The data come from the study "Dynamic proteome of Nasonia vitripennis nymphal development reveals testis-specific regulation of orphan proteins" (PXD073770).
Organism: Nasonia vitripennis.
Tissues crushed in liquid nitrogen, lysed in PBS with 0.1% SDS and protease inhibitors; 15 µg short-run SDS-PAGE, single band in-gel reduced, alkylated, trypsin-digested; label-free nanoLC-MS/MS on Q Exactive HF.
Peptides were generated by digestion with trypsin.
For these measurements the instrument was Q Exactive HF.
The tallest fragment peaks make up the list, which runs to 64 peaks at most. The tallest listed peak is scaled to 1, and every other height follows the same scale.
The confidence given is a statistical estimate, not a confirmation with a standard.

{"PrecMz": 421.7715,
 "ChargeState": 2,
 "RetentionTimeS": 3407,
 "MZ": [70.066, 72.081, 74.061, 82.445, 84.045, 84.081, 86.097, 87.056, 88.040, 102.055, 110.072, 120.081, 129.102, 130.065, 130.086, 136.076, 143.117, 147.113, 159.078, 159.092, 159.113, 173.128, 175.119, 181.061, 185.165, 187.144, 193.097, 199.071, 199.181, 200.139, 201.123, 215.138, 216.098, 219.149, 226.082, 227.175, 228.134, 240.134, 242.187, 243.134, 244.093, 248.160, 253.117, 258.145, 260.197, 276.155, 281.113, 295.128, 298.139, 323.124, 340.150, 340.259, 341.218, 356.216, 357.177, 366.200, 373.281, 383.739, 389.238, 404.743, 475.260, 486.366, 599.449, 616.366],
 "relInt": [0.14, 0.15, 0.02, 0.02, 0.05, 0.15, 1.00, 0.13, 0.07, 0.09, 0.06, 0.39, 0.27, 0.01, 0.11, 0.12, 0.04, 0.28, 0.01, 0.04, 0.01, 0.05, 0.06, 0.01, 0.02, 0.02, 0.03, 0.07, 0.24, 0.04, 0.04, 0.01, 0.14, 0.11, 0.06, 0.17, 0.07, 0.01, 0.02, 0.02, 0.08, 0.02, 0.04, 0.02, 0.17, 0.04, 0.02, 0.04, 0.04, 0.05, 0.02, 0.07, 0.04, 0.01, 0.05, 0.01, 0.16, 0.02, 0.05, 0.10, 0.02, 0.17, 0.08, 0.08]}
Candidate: NELILLK
Estimated probability: 0.80
Close rivals: LLNILEK (confidence 0.15)
Measured neutral mass: 841.528 Da
Fragment matches, assuming the first: 84.045 = imm E-H2O, 84.081 = imm K-NH3, 86.097 = imm L/I, 87.056 = a1, 102.055 = imm E, 129.102 = y1-H2O, 130.086 = y1-NH3, 147.113 = y1, 199.181 = int. LI-CO, 215.138 = int. EL-CO, 216.098 = a2, 226.082 = b2-H2O, 227.175 = int. LI, 242.187 = y2-H2O, 243.134 = int. EL, 244.093 = b2, 260.197 = y2, 340.150 = b3-NH3, 340.259 = int. LIL, 356.216 = int. ELI, 357.177 = b3, 373.281 = y3, 486.366 = y4, 599.449 = y5